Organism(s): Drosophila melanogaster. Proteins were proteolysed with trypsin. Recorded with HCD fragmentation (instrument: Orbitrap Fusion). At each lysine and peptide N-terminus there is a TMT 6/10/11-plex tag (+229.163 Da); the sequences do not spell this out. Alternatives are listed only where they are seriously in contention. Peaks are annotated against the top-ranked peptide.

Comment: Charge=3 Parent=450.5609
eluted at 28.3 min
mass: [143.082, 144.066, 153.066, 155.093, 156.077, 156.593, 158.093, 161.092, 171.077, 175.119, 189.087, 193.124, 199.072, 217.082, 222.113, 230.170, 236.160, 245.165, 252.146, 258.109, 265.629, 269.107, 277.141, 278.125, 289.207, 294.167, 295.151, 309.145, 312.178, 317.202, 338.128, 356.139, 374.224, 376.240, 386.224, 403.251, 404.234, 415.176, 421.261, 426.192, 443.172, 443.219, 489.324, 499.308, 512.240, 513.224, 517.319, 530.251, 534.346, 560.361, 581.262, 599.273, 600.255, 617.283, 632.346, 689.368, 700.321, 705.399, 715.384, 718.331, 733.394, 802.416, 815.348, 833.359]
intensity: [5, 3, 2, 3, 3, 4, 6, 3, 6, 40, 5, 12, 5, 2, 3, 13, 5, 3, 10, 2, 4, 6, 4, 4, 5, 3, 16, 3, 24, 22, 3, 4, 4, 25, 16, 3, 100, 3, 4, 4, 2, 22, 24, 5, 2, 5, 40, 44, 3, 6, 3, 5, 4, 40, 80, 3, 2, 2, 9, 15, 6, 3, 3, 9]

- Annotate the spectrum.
  y1 +R (175.119) | y2 +H (312.178) | y2(2+) (156.593) | y3 +M (443.219) | y3(2+) (222.113) | y4 +S (530.251) | y4(2+) (265.629) | y5 +S (617.283) | y5(2+) (309.145) | y6 +T (718.331) | y7 +D (833.359) | b1 +S (317.202) | b2 +S (404.234) | b3 +I (517.319) | b4 +D (632.346) | b5 +T (733.394) | y1-NH3 (158.093) | y2-H2O (294.167) | y2-NH3 (295.151) | y3-NH3 (426.192) | y4-H2O (512.240) | y4-NH3 (513.224) | y5-H2O (599.273) | y5-NH3 (600.255) | y6-H2O (700.321) | y7-H2O (815.348) | b2-H2O (386.224) | b3-H2O (499.308) | b5-H2O (715.384) | b6-H2O (802.416) | a1 (289.207) | a2 (376.240) | a3 (489.324) | a5 (705.399) | int TS-CO (161.092) | int TS-H2O (171.077) | int TS (189.087) | int DT-H2O (199.072) | int DT (217.082) | int MH (269.107) | int SMH-H2O (338.128) | int SMH (356.139) | int SSMH (443.172) | whole tag (230.170)

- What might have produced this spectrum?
  SSIDTSSMHR
Assignment confidence: secure

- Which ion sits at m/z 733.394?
  That's b5 at m/z 733.394, in other words the first 5 residues (SSIDT), charge 1+.

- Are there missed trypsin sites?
  Zero missed sites.

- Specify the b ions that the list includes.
  b1, b2, b3, b4 and b5.

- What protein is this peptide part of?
  Titin (sls, Q9I7U4), residues 1120 to 1129.